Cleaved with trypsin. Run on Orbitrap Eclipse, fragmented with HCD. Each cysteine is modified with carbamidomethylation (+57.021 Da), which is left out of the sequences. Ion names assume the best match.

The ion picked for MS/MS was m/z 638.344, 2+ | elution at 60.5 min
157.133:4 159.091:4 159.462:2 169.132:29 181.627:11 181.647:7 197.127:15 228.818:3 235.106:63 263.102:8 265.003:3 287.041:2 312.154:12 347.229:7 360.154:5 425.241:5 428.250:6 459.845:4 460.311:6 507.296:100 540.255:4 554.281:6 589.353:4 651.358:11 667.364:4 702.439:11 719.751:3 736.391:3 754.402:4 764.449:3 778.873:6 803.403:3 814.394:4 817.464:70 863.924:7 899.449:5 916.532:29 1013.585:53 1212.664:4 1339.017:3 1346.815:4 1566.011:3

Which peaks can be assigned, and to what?
507.30 [y9^2] | 817.46 [y7] | 235.11 [a2] | 1013.59 [y9] | 916.53 [y8] | 169.13 [internal PV-CO] | 197.13 [internal PV] | 312.15 [internal PVD] | 702.44 [y6] | 263.10 [b2] | 347.23 [y3] | 554.28 [internal PVDLE] | 460.31 [y4] | 360.15 [b3] | 425.24 [internal PVDL] | 589.35 [y5] | 667.36 [internal PVDLEI]

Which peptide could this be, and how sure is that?
DFPVDLEISLK - near certain

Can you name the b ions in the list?
b2 and b3.

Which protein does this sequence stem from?
FAS1 domain-containing protein YLR001C (YLR001C, Q07895), residues 604 to 614.

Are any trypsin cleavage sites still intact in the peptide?
It has none.

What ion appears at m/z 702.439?
m/z 702.439: y6, the last 6 residues (LEISLK), charge 1+.